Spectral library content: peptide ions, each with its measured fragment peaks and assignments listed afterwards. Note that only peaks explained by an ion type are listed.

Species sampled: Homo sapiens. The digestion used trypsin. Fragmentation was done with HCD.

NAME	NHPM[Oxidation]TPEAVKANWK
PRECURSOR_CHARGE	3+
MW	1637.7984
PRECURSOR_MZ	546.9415
102.056 = 131 (imm. E)
104.053 = 58 (imm. M)
110.072 = 458 (imm. H)
129.103 = 552 (y1-H2O)
130.086 = 224 (y1-NH3)
143.118 = 109 (int AV-CO)
147.113 = 421 (y1)
159.092 = 111 (imm. W)
171.113 = 36 (int AV)
181.098 = 55 (int TP-H2O)
199.109 = 43 (int TP)
224.115 = 108 (a2)
227.103 = 144 (int PE)
235.083 = 511 (b2-NH3)
245.096 = 178 (int PM[Oxidation])
252.109 = 784 (b2)
298.141 = 29 (int PEA)
315.177 = 36 (y5-NH3(2+))
323.685 = 41 (y5(2+))
333.193 = 39 (y2)
346.145 = 123 (int PM[Oxidation]T)
408.741 = 61 (y7(2+))
447.237 = 47 (y3)
500.262 = 35 (y4-H2O)
518.272 = 201 (y4)
521.793 = 53 (y9(2+))
525.607 = 115 (precursor-CH4SO(3+))
541.267 = 52 (precursor-NH3(3+))
563.314 = 42 (y10-H2O(2+))
597.246 = 174 (b5)
645.301 = 38 (b12-NH3(2+))
646.368 = 271 (y5)
685.346 = 58 (y12-H2O(2+))
694.355 = 571 (y12(2+))
745.429 = 60 (y6)
816.466 = 121 (y7)
823.342 = 97 (b7)
877.360 = 999 (b8-NH3)
894.374 = 119 (b8)
945.510 = 50 (y8)
1042.565 = 176 (y9)
1143.608 = 60 (y10)
Confidence: firm, 99%

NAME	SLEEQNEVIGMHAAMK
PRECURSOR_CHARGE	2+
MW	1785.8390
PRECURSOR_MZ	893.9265
129.102 = 68 (y1-H2O)
130.087 = 55 (y1-NH3)
147.113 = 194 (y1)
173.129 = 891 (a2)
201.124 = 704 (b2)
209.104 = 54 (int HA)
226.082 = 52 (int NE-H2O)
231.097 = 37 (int EE-CO)
240.098 = 137 (int EQ-H2O)
241.081 = 316 (int EE-H2O)
243.134 = 45 (int LE)
244.093 = 72 (int NE)
258.108 = 118 (int EQ)
259.093 = 313 (int EE)
278.153 = 259 (y2)
280.141 = 64 (int HAA)
312.156 = 78 (b3-H2O)
326.130 = 42 (int GMH)
330.167 = 338 (b3)
343.162 = 34 (int NEV)
349.189 = 253 (y3)
397.163 = 73 (int GMHA)
420.226 = 333 (y4)
441.202 = 131 (b4-H2O)
459.209 = 192 (b4)
557.288 = 438 (y5)
569.259 = 60 (b5-H2O)
655.826 = 36 (y12-H2O(2+))
656.317 = 71 (y12-NH3(2+))
684.281 = 129 (b6-NH3)
688.327 = 192 (y6)
745.348 = 999 (y7)
793.868 = 74 (y14(2+))
794.373 = 116 (y14(2+) M+1)
812.344 = 44 (b7-H2O)
813.330 = 52 (b7-NH3)
830.350 = 124 (b7)
858.436 = 794 (y8)
912.399 = 44 (b8-NH3)
957.505 = 495 (y9)
1086.543 = 311 (y10)
1200.592 = 370 (y11)
1328.647 = 65 (y12)
Confidence: firm, 99%

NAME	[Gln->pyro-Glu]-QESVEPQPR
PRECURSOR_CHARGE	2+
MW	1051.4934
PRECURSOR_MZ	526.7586
159.114 = 147 (int SV-CO)
175.120 = 16 (y1)
187.109 = 48 (int SV)
226.119 = 19 (int PQ)
229.120 = 20 (int VE)
241.083 = 26 (b2)
255.147 = 54 (y2-NH3)
272.174 = 119 (y2)
310.105 = 23 (b3-H2O)
316.153 = 19 (int ESV)
328.116 = 78 (b3)
399.190 = 137 (a4)
409.175 = 76 (b4-H2O)
427.186 = 55 (b4)
480.261 = 21 (y4-NH3)
497.287 = 999 (y4)
608.316 = 87 (y5-H2O)
626.329 = 399 (y5)
725.404 = 22 (y6)
812.433 = 44 (y7)
Confidence: firm, 99%

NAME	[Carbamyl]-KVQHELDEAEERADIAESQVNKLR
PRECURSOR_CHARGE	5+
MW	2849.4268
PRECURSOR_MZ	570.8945
175.120 = 253 (y1)
260.138 = 81 (b4-NH3(2+))
268.652 = 60 (b4(2+))
288.204 = 211 (y2)
315.210 = 87 (y5(2+))
324.660 = 113 (b5-NH3(2+))
333.173 = 75 (b5(2+))
365.195 = 64 (int VQH)
370.726 = 81 (y6-NH3(2+))
381.201 = 70 (b6-NH3(2+))
416.299 = 256 (y3)
422.755 = 204 (y7(2+))
438.715 = 214 (b7-NH3(2+))
487.276 = 100 (y8(2+))
494.236 = 74 (int VQHE)
513.316 = 137 (y4-NH3)
519.268 = 206 (b4-NH3)
522.792 = 74 (y9(2+))
530.342 = 999 (y4)
536.296 = 88 (b4)
543.630 = 115 (y14(3+))
586.645 = 65 (y15(3+))
610.325 = 105 (y16(3+))
612.383 = 63 (y5-NH3)
629.411 = 628 (y5)
648.312 = 199 (b5-NH3)
653.340 = 89 (y17(3+))
691.680 = 96 (y18(3+))
692.014 = 152 (y18(3+) M+1)
740.442 = 103 (y6-NH3)
757.470 = 233 (y6)
761.400 = 62 (b6-NH3)
818.079 = 61 (y21(3+))
827.474 = 94 (y7-NH3)
838.882 = 253 (b14-NH3(2+))
844.501 = 295 (y7)
847.391 = 127 (b14(2+))
879.464 = 60 (y15(2+))
895.425 = 203 (b15-NH3(2+))
903.937 = 60 (b15(2+))
904.436 = 83 (b15(2+) M+1)
914.981 = 129 (y16(2+))
930.942 = 139 (b16-NH3(2+))
939.456 = 114 (b16(2+))
973.545 = 140 (y8)
979.508 = 64 (y17(2+))
995.467 = 69 (b17-NH3(2+))
1037.014 = 71 (y18(2+))
1044.583 = 67 (y9)
Confidence: firm, 99%

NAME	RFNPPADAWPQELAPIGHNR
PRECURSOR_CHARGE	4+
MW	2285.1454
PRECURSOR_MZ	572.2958
112.088 = 21 (imm. R-NH3)
120.082 = 74 (imm. F)
159.092 = 999 (imm. W)
175.120 = 67 (y1)
183.150 = 78 (int PI-CO)
195.089 = 20 (int GH)
198.125 = 69 (int PQ-CO)
211.144 = 20 (int PI)
212.104 = 17 (int NP)
215.140 = 27 (int EL-CO)
226.120 = 377 (int PQ)
240.099 = 33 (int QE-H2O)
242.125 = 16 (y4(2+))
243.135 = 20 (int EL)
258.108 = 43 (int QE)
262.119 = 37 (int FN)
266.150 = 21 (int PPA)
268.166 = 17 (int PIG)
272.136 = 25 (y2-NH3)
284.125 = 42 (int PAD)
289.163 = 53 (y2)
304.177 = 39 (b2)
347.193 = 92 (y6(2+))
353.182 = 34 (int QEL-H2O)
355.163 = 330 (int PQE)
371.194 = 44 (int QEL)
381.179 = 179 (int PPAD)
390.227 = 46 (a3)
399.702 = 17 (b7(2+))
401.195 = 51 (b3-NH3)
411.225 = 40 (y11(3+))
418.221 = 418 (b3)
426.221 = 67 (y3)
452.215 = 49 (int PPADA)
466.218 = 23 (y4-NH3)
468.248 = 92 (int PQEL)
483.245 = 333 (y4)
515.275 = 30 (b4)
519.269 = 19 (int PIGHN)
528.259 = 27 (b9(2+))
539.285 = 138 (int PQELA)
558.803 = 31 (y10-H2O(2+))
559.292 = 26 (y10-NH3(2+))
596.329 = 92 (y5)
616.334 = 80 (y11(2+))
655.369 = 21 (a6)
676.357 = 60 (y6-NH3)
683.370 = 37 (b6)
693.382 = 635 (y6)
764.419 = 232 (y7)
781.365 = 24 (b7-NH3)
798.393 = 376 (b7)
869.431 = 235 (b8)
877.502 = 109 (y8)
988.534 = 19 (y9-H2O)
1006.550 = 129 (y9)
1027.520 = 34 (a9)
1055.506 = 41 (b9)
1134.599 = 15 (y10)
Confidence: firm, 99%